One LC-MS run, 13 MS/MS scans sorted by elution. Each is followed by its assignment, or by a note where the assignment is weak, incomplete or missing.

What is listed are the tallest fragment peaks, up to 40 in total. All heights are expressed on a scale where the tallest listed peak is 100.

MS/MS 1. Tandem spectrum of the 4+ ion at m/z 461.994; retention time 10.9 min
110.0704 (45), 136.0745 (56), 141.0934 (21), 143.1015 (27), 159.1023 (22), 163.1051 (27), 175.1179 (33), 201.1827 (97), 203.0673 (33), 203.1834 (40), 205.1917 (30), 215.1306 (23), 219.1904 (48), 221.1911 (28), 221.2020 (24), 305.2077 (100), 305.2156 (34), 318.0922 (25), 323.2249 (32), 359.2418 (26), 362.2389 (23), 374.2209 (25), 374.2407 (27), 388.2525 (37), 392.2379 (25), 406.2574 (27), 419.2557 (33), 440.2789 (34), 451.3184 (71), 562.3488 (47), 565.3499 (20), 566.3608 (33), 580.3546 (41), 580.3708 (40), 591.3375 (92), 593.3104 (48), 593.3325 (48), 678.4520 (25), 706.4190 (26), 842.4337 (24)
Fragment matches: y1 +K(+304.21) 451.3184; y2 +E 580.3546; b1 +(+304.21)-S 392.2379; b4 +SGG 593.3104; y2-18 562.3488
Best hit: (+304.21)-SSGGLSDDEIEK(+304.21) (confidence 90%)

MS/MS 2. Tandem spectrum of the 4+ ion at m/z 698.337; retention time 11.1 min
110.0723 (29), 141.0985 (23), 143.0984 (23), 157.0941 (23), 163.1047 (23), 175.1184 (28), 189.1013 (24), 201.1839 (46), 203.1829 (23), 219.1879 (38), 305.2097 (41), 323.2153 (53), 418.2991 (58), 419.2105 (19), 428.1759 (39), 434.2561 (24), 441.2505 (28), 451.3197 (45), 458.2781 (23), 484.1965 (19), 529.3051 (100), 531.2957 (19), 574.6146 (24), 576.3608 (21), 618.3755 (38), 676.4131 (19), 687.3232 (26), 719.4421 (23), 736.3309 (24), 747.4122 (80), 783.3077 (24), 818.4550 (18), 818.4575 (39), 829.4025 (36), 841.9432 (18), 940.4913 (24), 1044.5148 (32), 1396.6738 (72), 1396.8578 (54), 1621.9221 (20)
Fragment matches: y1 +R 175.1184; y4 +PVS 458.2781; y5 +A 529.3051; y8 +NAD 829.4025; y10 +SQ 1044.5148; y15^2 736.3309; b1 +(+304.21)-L 418.2991; b3 +AE 618.3755; b4 +E 747.4122; b5 +A 818.4550; y4-17 441.2505; internal PGGSE 428.1759; cleaved tag 305.2097
Best hit: (+304.21)-LAEEAQANSTPGGSESQNADAPVSR (confidence 90%)

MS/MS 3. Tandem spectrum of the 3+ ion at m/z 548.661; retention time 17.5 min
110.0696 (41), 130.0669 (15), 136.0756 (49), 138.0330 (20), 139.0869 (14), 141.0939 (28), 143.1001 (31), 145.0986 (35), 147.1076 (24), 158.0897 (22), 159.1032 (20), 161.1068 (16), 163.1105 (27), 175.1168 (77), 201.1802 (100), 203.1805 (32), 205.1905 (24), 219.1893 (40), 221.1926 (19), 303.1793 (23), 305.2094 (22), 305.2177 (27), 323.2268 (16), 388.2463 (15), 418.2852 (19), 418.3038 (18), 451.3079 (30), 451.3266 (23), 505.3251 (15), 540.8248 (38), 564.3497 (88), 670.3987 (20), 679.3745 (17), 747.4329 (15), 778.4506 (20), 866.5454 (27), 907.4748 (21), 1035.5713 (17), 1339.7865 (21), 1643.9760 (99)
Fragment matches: y1 +R 175.1168; y4 +YLL 564.3497; y5 +D 679.3745; y6 +V 778.4506; y7 +E 907.4748; b2 +(+304.21)-K(+304.21)E 866.5454; b4^2 +VD 540.8248; y1-17 158.0897; b6-17 1339.7865; b6-17^2 670.3987; precursor 1643.9760; imm Y 136.0756; cleaved tag 305.2094
Best hit: (+304.21)-K(+304.21)EVDYLLR (confidence 90%)

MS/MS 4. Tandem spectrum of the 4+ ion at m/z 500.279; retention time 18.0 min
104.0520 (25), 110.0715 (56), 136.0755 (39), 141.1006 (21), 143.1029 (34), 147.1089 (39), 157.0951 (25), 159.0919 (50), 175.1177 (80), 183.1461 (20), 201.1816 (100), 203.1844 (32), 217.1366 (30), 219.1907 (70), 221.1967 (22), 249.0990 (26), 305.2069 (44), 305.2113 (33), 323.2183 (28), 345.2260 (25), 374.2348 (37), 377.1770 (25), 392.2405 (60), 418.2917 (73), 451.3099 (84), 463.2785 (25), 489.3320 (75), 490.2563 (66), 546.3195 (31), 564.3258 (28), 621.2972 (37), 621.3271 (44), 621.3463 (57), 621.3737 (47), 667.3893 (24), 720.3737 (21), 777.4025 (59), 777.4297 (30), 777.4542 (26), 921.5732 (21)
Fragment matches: y1 +R 175.1177; y3 +VA 345.2260; imm M 104.0520; imm W 159.0919; cleaved tag 305.2113
Best hit: (+304.21)-K(+304.21)QGAWMDEVVAR (confidence 55%)

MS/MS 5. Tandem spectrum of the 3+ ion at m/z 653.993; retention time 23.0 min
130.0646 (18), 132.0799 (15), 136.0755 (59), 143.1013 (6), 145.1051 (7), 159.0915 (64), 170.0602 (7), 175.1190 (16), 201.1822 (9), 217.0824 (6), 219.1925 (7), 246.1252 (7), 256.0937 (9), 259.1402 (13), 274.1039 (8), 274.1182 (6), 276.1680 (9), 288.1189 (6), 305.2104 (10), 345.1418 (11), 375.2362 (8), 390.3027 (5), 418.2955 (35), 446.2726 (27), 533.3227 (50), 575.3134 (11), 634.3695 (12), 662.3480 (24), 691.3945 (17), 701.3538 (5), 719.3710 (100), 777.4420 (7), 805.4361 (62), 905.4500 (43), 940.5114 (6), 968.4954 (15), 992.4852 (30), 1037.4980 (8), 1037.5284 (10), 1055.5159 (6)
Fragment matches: y1 +R 175.1190; y2 +T 276.1680; y3 +V 375.2362; y4 +A 446.2726; y5 +E 575.3134; y6 +S 662.3480; y7 +G 719.3710; y8 +W 905.4500; y9 +S 992.4852; b1 +(+304.21)-L 418.2955; b2 +D 533.3227; b3 +T 634.3695; b4 +G 691.3945; b5 +N 805.4361; b6 +Y 968.4954; b7 +S 1055.5159; y2-17 259.1402; y7-18 701.3538; b7-18 1037.5284; a1 390.3027; a5 777.4420; a6 940.5114; internal DT 217.0824; internal SW-28 246.1252; internal DTG-18 256.0937; internal DTG 274.1039; internal SW 274.1182; internal SEA 288.1189; internal GSEA 345.1418; imm Y 136.0755; imm W 159.0915; cleaved tag 305.2104
Best hit: (+304.21)-LDTGNYSWGSEAVTR (confidence 99%)

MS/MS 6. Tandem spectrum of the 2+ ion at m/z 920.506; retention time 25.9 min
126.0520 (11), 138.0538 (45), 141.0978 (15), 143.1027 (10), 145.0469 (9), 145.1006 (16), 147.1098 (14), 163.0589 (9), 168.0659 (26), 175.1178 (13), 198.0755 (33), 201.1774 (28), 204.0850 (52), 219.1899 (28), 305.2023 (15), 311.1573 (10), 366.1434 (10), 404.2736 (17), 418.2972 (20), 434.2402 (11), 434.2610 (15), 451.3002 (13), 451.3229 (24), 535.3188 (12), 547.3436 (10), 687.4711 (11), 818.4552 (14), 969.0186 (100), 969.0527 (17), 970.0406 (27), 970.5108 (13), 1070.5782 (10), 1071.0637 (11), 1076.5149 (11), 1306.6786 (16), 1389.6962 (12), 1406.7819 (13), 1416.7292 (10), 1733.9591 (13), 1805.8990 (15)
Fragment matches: y1 +K(+304.21) 451.3229; y10 1406.7819; b1 +(+304.21)-E 434.2610; b2 +L 547.3436; b5 +EAA 818.4552; b10 1389.6962
Best hit: (+304.21)-ELEAAEEEIAK(+304.21) (confidence 90%)

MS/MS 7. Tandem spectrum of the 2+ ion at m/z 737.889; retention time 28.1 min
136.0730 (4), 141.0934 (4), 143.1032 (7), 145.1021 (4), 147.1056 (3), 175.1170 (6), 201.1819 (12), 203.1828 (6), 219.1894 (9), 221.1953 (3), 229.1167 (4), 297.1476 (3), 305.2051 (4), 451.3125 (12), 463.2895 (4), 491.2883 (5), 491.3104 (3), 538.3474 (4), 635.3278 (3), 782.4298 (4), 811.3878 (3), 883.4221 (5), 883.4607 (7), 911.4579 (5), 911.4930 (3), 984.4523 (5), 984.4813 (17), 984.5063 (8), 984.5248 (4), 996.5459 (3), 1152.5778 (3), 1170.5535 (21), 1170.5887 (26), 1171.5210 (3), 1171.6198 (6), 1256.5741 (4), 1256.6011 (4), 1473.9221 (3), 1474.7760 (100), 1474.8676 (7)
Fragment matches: y1 +R 175.1170; y6 635.3278; y9 +TFT 984.4813; b1 +(+304.21)-W 491.2883; a1 463.2895; precursor 1474.7760
Best hit: (+304.21)-WTFTGGFQAR (confidence 90%)

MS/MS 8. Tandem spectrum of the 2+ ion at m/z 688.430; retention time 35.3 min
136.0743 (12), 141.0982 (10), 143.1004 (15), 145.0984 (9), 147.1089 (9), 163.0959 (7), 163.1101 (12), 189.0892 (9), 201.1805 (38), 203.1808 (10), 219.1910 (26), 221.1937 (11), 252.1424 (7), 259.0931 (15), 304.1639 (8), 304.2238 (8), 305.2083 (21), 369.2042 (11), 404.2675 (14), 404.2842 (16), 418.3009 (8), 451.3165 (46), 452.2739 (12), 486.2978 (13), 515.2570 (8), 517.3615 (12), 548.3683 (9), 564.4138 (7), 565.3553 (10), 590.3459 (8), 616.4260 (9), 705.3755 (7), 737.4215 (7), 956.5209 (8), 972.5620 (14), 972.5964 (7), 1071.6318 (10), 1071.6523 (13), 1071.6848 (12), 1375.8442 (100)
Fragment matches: y1 +K(+304.21) 451.3165; y6 972.5964; b1 +(+304.21)-V 404.2842
Best hit: (+304.21)-VFGGLFK(+304.21) (confidence 50%)
Probable second peptide in the scan: (+304.21)-DGIDYAAVTVQLPGGER [z=3] - y2 304.1639; y5 515.2570; b3 590.3459; b4 705.3755; y9 956.5209

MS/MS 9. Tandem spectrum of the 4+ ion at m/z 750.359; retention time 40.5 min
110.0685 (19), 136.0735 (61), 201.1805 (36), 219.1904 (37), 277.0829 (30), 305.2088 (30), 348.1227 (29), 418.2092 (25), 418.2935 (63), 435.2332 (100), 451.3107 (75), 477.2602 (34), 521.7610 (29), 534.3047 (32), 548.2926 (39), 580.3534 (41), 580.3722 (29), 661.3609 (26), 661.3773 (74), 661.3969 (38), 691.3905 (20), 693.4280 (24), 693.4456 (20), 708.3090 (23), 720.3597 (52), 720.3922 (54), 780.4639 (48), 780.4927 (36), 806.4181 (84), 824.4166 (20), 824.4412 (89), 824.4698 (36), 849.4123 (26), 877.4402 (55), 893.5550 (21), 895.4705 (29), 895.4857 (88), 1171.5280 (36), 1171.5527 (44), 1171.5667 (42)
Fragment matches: y3 +PYR 435.2332; y4 +V 534.3047; y6 +GE 720.3597; y7 +E 849.4123; b1 +(+304.21)-I 418.2935; b4 +TGD 691.3905; b5 +D 806.4181; b6 +A 877.4402; y3-17 418.2092; internal PGETWH 708.3090; imm H 110.0685; imm Y 136.0735; cleaved tag 305.2088
Best hit: (+304.21)-ITGDDAPGETWHMVFSTEGEVPYR (confidence 90%)
Probable second peptide in the scan: (+304.21)-GDALYAM(+15.99)ELALSLEK(+304.21) [z=3] - b2 477.2602; b3 548.2926; b4 661.3773; y3 693.4456; b5 824.4412; y5 893.5550; b8 1171.5527

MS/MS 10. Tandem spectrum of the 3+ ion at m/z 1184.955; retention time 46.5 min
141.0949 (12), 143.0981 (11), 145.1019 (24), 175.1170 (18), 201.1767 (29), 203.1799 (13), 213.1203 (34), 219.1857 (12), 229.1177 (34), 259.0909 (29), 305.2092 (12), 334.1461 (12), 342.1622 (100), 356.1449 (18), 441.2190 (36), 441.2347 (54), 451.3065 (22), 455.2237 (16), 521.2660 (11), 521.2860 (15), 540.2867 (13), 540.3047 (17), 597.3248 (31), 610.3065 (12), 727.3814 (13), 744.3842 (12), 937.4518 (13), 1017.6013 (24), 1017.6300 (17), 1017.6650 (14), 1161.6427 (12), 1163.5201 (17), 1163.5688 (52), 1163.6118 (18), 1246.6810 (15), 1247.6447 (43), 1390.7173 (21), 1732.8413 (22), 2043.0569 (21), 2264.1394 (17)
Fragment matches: y6 1017.6300; y17^2 1161.6427; b2 +(+42.01)-AV 213.1203; b3 +E 342.1622; b4 +V 441.2347; b5 +V 540.3047; b6 +G 597.3248; b7 +F 744.3842
Best hit: (+42.01)-AVEVVGFEMVQGPMDTGAEGGK(+304.21)PILNEK(+304.21) (confidence 90%)

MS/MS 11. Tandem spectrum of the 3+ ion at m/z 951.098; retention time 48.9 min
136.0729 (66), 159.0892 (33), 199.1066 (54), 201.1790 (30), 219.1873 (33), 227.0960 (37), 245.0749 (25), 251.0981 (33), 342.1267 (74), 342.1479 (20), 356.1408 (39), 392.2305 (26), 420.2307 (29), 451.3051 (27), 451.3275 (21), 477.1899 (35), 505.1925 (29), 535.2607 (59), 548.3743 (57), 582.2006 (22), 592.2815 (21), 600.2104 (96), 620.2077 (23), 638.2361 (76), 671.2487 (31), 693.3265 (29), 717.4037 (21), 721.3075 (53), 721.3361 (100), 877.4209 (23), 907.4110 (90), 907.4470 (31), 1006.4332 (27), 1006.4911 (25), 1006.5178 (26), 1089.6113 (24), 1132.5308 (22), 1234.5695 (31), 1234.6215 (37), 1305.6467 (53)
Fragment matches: y5 638.2361; b2 +(+304.21)-DD 535.2607; b3 +G 592.2815; b4 +E 721.3361; b5 +W 907.4110; b6 +V 1006.4911; b8 +LD 1234.5695; b9 +A 1305.6467; y5-18 620.2077; internal PEDY 505.1925; imm Y 136.0729; imm W 159.0892
Best hit: (+304.21)-DDGEWVLDAPEEEDIPVPEDYD (confidence 90%)

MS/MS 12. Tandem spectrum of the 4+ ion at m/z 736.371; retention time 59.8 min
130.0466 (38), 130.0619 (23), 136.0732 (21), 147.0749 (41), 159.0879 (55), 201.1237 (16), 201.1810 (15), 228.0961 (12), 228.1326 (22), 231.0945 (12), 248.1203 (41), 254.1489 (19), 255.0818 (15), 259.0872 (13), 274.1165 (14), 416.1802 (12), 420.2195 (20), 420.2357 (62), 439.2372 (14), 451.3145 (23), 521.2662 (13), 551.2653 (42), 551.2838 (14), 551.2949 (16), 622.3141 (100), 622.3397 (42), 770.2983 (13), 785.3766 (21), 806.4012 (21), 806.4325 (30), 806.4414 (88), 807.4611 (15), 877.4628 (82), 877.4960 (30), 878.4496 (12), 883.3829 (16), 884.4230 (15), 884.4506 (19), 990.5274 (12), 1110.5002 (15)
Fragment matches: y1 +Q 147.0749; y2 +T 248.1203; b1 +(+304.21)-D 420.2357; b2 +M 551.2838; b3 +A 622.3141; b5 +LA 806.4414; b6 +A 877.4628; y1-17 130.0466; y2-17 231.0945; imm W 159.0879
Best hit: (+304.21)-DMALAALSETGSSSASLANLVQSWTQ (confidence 90%)

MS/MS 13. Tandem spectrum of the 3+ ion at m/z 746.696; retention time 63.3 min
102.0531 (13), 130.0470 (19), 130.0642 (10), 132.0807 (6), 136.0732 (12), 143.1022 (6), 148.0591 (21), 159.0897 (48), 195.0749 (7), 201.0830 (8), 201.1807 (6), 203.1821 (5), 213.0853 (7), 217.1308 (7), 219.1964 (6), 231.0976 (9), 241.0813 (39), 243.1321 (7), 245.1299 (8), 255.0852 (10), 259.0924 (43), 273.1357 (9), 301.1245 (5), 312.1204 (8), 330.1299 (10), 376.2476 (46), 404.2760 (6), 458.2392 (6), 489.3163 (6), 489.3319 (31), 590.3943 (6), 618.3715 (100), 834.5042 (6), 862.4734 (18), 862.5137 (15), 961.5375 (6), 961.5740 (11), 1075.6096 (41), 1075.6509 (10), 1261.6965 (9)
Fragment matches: y1 +E 148.0591; b1 +(+304.21)-A 376.2476; b2 +L 489.3319; b3 +E 618.3715; b5 +PF 862.5137; b6 +V 961.5740; b7 +N 1075.6096; b8 +W 1261.6965; y2-18 259.0924; a5 834.5042; internal LE 243.1321; internal PF 245.1299; internal EEA-18 312.1204; internal EEA 330.1299; internal PFVN 458.2392; imm W 159.0897
Best hit: (+304.21)-ALEPFVNWLEEAEEEE (confidence 99%)

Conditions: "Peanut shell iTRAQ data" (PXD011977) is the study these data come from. Sample species: Arachis hypogaea. Sample conditions: run type: fraction series; material: shell; extract: high-pH reversed-phase peptide fraction; itraq channels: mixed treatment conditions. Peptides were generated by digestion with trypsin. Instrument = TripleTOF 5600.